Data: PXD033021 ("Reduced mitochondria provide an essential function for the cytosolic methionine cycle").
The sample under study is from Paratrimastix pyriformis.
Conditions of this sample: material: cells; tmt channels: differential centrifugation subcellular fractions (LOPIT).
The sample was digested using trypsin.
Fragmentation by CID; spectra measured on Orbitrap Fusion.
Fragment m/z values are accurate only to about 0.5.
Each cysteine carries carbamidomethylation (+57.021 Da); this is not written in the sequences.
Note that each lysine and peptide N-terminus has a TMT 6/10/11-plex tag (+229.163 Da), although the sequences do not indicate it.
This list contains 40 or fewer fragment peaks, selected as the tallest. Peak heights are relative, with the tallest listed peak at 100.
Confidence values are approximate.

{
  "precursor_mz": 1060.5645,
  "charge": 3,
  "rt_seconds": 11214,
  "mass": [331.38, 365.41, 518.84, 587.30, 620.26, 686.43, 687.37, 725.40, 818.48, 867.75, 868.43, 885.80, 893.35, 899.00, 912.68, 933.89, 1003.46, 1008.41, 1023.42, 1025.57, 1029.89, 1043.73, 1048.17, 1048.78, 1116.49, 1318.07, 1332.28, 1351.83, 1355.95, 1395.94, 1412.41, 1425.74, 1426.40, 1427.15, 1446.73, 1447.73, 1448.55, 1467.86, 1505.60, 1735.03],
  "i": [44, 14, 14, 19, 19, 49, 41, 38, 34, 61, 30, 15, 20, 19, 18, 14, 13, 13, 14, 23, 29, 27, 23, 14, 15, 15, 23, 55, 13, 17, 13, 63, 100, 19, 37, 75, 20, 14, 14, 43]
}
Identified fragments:
- 331.38: y3
- 587.30: b3
- 620.26: y6
- 686.43: b4
- 867.75: b15^2
- 1029.89: b18^2
- 1425.74: b26^2
- 1446.73: y14
Possible sequences:
* FPLVPPTLSPAVEGVPEVGETTITGMPTN [90%]
Formula: C141[13C]4H232N31[15N]O45S
Error: +1.3 ppm
Organism: Paratrimastix pyriformis
Observed mass: 3178.672 Da
Stretches of unproven order: F1-L3, P5-V15, P16-V18, G19-I23, T24-M26, P27-N29